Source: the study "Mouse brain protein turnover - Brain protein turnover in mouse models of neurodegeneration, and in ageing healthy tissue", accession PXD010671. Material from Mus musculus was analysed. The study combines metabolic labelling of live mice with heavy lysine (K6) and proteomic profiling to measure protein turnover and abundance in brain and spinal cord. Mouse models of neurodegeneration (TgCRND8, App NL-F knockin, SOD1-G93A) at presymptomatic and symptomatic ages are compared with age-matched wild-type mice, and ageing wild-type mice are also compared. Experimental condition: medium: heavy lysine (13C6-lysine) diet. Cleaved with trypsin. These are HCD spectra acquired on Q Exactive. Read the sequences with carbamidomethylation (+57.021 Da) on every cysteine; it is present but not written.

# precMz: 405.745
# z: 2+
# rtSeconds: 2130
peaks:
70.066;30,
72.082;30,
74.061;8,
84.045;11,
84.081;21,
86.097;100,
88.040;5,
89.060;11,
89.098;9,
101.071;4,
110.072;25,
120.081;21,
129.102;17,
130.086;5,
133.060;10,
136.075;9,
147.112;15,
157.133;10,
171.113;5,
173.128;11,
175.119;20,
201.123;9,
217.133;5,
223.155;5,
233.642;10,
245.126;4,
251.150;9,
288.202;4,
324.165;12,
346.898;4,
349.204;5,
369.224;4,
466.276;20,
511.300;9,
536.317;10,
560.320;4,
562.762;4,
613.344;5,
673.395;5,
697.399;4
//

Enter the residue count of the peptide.
Its length is 7 residues.

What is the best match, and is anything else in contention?
LSVHINK
Estimated confidence: very likely
Alternative assignments: none

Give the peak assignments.
72.082 = imm. V; 84.081 = imm. K-NH3; 86.097 = imm. L/I; 110.072 = imm. H; 129.102 = y1-H2O+; 130.086 = y1-NH3+; 147.112 = y1+; 173.128 = a2+; 201.123 = b2+; 223.155 = int. HI-CO; 251.150 = int. HI; 324.165 = int. SVH; 349.204 = y6++; 511.300 = y4+; 697.399 = y6+

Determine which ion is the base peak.
m/z 86.097 is labelled imm. L/I, which refers to the immonium ion of leucine or isoleucine.

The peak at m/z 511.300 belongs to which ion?
The peak at m/z 511.300 is assigned to y4+, which represents the last 4 residues (HINK), charge 1+.

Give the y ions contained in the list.
y1, y4 and y6.

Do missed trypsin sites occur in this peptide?
No site was missed.